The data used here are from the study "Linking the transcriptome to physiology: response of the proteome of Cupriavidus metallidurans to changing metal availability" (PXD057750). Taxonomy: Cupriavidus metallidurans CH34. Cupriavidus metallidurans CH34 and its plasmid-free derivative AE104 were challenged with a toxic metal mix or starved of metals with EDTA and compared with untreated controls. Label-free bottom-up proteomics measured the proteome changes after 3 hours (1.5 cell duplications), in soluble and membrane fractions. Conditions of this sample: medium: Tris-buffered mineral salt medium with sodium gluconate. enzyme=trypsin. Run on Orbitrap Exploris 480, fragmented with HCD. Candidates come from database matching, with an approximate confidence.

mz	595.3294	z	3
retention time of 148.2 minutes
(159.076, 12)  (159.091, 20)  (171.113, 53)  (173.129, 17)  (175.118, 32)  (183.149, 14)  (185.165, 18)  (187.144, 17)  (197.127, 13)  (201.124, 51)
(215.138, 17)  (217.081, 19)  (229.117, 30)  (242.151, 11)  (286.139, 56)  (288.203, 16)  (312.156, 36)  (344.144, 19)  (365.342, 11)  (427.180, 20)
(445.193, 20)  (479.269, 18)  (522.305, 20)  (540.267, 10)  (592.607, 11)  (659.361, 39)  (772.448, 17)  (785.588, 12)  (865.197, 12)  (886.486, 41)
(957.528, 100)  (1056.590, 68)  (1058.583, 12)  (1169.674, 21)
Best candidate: AVDLDTLVANLHTVFR
Conf.: high
Next best: none close
PTMs: none
Formula: C80H130N22O24
Monoisotopic mass: 1782.9628 Da
Mass error: +2.0 ppm
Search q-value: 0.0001
Source protein: GGDEF family protein (Rmet_0867, Q1LQ23)
Taxon: Cupriavidus metallidurans
Neutral mass: 1782.966 Da
Annotation: 171.11 b2 | 173.13 int. TV-CO | 175.12 y1 | 187.14 int. TL-CO | 197.13 int. TL-H2O | 201.12 int. TV | 215.14 int. TL | 217.08 int. DT | 229.12 int. DL | 286.14 b3 | 344.14 int. DLD | 445.19 int. DLDT | 479.27 y8++ | 522.31 y4 | 659.36 y5 | 772.45 y6 | 886.49 y7 | 957.53 y8 | 1056.59 y9 | 1169.67 y10